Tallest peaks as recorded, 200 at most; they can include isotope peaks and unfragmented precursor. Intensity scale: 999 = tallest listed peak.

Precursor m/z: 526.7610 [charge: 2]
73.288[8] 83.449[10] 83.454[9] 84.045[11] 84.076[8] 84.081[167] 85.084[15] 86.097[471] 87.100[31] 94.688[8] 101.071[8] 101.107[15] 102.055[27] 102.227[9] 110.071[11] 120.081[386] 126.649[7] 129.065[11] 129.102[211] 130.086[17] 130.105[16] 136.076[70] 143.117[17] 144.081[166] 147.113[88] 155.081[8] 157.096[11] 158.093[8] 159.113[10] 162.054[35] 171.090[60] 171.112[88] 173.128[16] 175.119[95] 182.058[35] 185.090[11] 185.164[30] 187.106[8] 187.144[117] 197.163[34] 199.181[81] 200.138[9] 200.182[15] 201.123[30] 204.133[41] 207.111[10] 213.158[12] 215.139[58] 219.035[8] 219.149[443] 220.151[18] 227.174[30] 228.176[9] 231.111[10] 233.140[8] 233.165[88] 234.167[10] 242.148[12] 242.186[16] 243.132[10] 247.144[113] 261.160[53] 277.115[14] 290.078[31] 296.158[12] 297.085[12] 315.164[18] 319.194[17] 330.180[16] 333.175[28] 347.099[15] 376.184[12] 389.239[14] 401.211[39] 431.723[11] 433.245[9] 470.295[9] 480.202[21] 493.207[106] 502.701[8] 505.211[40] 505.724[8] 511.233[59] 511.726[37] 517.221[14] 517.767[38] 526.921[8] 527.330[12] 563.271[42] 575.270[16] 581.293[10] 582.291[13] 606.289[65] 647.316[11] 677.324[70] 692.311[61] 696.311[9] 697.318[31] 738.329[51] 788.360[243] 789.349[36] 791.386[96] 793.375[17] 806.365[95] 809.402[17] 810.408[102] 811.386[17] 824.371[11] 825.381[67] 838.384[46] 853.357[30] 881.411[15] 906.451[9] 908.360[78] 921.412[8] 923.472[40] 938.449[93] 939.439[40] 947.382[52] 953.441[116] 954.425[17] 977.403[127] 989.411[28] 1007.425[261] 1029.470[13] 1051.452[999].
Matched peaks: 147.11 y1 +K, 204.13 y2 +G, 333.18 y3 +E, 493.21 y4 +C[Carbamidomethyl], 606.29 y5 +I, 677.32 y6 +A, 806.37 y7 +T[Formyl], 953.44 y8 +F, 247.14 b2 +VF, 376.18 b3 +T[Formyl], 129.10 y1-H2O, 130.09 y1-NH3, 187.11 y2-NH3, 315.16 y3-H2O, 788.36 y7-H2O, 789.35 y7-NH3, 219.15 a2, 347.10 internal-C[Carbamidomethyl]EG, 84.05 immonium E-H2O, 84.08 immonium K-NH3, 86.10 immonium L/I, 101.11 immonium K, 102.06 immonium E, 120.08 immonium F, 85.08 immonium K-NH3 iso1, 87.10 immonium L/I iso1, 130.11 y1-H2O iso1, 220.15 a2 iso1
What it could be:
* VFT[Formyl]AIC[Carbamidomethyl]EGK	0.90
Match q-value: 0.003

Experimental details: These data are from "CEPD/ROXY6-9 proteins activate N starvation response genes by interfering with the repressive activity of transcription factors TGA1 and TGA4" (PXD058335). The sample is from Arabidopsis thaliana. Recorded for this sample: strain: Col-0; material: root; treatment: biotin 150 µM, 1 h; extract: streptavidin pull-down of biotinylated proteins. Enzymatic digestion was performed using trypsin. The instrument was Q Exactive HF. Fragment peaks have been charge-reduced to 1+ wherever their charge could be determined.